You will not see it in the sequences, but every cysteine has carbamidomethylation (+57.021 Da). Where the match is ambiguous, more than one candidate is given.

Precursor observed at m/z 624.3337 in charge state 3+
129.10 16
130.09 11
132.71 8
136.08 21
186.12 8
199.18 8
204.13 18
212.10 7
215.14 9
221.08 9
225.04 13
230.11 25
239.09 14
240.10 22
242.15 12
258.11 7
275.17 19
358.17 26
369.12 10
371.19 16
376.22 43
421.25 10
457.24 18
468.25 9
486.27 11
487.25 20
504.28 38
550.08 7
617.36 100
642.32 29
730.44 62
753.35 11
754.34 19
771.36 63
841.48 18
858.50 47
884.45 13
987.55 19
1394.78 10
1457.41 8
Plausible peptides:
- TQQVNAELEQLIQTAGK (confidence 99%)
Modifications: none | Theoretical neutral mass: 1869.9796 Da | Intensity explained: 84% | Bond coverage: 13 of 16 | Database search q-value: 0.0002 | Protein match: Outer membrane protein, cobalt-zinc-cadmium efflux system (SAMN05444388_10747, A0A1M5QJG1) | Position in protein: 80-96 | Taxon: Flavobacterium johnsoniae | Precursor neutral mass: 1869.979 Da | Order taken from the database: T1-Q2, N5-A6, G16-K17
Matched peaks:
129.10 y1-H2O
130.09 y1-NH3
186.12 y2-H2O
204.13 y2
212.10 b2-H2O
230.11 b2
240.10 internal EQ-H2O
242.15 internal QL
258.11 internal EQ
275.17 y3
358.17 b3
371.19 internal LEQ
376.22 y4
457.24 b4
486.27 y5-H2O
487.25 y5-NH3
504.28 y5
617.36 y6
642.32 b6
730.44 y7
753.35 b7-H2O
754.34 b7-NH3
771.36 b7
841.48 y8-NH3
858.50 y8
884.45 b8
987.55 y9

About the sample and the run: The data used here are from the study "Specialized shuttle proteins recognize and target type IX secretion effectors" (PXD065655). The sample derives from Flavobacterium johnsoniae. Experimental condition: strain: CJ1827 (streptomycin-resistant derivative of ATCC 17061); material: cell lysate; medium: Casitone Yeast Extract (CYE); extract: anti-GFP co-immunoprecipitation after DSSO cross-linking. Digest: trypsin. MS instrument: Q Exactive Plus. Where isotope peaks gave a fragment's charge, it was converted to its singly charged m/z.